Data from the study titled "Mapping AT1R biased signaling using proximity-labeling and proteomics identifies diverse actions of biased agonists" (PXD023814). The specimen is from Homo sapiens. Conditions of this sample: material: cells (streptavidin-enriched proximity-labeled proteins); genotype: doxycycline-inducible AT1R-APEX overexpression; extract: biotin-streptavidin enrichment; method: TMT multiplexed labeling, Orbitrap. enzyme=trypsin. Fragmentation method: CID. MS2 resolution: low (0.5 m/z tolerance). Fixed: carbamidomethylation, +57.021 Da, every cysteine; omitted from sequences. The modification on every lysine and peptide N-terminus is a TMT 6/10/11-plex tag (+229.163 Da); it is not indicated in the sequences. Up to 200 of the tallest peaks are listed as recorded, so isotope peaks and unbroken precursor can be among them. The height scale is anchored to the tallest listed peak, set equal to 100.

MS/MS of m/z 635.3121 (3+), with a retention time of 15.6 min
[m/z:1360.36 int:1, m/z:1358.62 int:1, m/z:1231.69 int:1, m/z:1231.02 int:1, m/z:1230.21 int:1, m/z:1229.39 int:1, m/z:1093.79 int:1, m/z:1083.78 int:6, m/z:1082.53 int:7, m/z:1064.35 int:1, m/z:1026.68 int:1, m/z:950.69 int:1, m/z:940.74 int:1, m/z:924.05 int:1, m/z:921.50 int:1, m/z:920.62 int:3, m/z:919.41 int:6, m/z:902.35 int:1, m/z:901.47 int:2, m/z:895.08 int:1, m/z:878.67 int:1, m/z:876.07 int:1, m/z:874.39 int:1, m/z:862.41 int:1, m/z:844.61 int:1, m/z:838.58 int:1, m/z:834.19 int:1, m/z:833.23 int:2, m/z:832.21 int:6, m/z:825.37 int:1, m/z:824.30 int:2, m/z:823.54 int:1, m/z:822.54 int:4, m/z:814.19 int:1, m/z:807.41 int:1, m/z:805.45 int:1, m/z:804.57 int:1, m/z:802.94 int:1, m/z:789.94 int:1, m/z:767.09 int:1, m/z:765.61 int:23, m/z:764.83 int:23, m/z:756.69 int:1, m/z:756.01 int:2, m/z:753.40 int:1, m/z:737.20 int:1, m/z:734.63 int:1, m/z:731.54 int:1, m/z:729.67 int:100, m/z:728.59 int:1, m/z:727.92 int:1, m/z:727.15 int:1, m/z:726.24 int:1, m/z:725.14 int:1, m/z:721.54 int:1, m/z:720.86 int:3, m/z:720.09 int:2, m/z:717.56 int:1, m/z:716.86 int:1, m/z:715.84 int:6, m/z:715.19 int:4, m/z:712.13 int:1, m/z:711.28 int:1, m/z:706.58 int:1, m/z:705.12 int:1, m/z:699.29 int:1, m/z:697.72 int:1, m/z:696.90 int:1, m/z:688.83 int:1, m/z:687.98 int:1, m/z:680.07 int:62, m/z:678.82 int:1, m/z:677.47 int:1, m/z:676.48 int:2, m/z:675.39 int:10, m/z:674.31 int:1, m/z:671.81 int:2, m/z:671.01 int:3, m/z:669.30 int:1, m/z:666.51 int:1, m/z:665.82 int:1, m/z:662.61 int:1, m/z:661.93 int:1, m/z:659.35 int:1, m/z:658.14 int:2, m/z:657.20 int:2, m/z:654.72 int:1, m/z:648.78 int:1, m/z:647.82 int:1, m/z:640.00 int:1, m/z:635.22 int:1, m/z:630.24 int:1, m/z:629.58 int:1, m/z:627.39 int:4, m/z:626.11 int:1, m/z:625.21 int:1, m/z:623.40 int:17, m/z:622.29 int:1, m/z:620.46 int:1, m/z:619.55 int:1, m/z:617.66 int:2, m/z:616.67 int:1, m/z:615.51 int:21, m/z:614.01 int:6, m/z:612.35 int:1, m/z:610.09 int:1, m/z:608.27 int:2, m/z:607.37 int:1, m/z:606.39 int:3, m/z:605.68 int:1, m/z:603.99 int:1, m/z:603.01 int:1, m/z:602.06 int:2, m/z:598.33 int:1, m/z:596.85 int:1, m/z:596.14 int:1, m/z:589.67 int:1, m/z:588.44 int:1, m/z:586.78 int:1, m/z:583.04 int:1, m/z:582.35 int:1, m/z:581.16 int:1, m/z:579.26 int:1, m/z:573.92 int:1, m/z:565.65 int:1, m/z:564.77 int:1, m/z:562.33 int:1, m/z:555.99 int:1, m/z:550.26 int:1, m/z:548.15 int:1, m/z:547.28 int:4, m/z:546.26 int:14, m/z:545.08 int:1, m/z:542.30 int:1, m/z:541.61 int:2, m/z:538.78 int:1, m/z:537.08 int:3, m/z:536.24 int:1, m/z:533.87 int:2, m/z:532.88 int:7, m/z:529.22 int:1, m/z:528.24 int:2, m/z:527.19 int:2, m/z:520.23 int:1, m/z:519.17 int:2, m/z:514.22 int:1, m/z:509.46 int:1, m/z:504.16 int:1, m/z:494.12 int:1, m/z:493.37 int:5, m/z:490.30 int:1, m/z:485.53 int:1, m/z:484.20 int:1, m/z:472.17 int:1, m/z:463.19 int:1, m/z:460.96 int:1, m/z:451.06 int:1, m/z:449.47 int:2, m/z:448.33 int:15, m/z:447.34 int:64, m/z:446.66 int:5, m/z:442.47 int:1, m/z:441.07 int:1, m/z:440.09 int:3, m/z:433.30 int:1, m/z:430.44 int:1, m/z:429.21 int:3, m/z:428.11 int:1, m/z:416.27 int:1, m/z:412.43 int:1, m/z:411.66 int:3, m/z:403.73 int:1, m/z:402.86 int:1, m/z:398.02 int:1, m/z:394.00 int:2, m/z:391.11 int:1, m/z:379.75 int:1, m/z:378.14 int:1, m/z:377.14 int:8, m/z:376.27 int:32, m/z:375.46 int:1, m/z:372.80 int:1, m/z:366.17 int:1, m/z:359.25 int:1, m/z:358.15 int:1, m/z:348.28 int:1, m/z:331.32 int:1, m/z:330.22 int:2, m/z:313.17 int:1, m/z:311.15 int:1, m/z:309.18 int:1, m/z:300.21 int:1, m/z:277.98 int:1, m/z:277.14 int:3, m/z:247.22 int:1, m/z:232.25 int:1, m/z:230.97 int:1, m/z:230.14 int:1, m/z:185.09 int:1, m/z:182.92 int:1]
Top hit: CEDPTSYM[Oxidation]EVAK (prob. 99%)
PTMs: oxidation on M8
Precursor mass error: +1.9 ppm
Backbone bonds with an ion: 7 of 11
Neutral mass: 1902.914 Da
Stretches of unproven order: C1-E2, D3-S6
Peak assignments: y1 at 376.27, y1 13C at 377.14, y5++ at 411.66, y2-H2O at 429.21, y2 at 447.34, y2 13C at 448.33, y6++ at 493.37, b2 at 519.17, b2 13C at 520.23, b7-H2O++ at 532.88, y3 at 546.26, y3 13C at 547.28, b8++ at 615.51, b9-H2O++ at 671.01, y4 at 675.39, y4 13C at 676.48, b9++ at 680.07, b10++ at 729.67, b11++ at 764.83, y5 at 822.54, y5 13C at 823.54, b6 at 919.41, b7 at 1082.53